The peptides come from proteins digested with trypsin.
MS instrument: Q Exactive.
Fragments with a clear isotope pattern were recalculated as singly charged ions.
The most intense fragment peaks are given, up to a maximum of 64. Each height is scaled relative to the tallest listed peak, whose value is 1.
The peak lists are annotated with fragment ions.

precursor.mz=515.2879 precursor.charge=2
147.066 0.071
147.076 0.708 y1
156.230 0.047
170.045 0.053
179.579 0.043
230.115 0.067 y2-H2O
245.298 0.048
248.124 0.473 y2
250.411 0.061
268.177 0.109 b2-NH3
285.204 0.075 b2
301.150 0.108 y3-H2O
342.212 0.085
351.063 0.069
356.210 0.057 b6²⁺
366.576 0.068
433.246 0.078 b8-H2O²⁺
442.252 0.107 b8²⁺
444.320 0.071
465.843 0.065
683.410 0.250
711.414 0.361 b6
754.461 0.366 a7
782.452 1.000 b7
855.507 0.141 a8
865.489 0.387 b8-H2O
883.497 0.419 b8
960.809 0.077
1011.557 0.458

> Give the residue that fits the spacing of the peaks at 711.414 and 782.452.
Spacing 71.038 -> alanine (A), residue mass 71.037.

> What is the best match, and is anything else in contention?
KRPETVATQ
P(correct): 0.98

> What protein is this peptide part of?
Unconventional myosin-Ic (MYO1C, O00159), residues 595 to 603.

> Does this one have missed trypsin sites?
1 altogether: after K1.

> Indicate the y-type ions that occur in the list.
y1 and y2.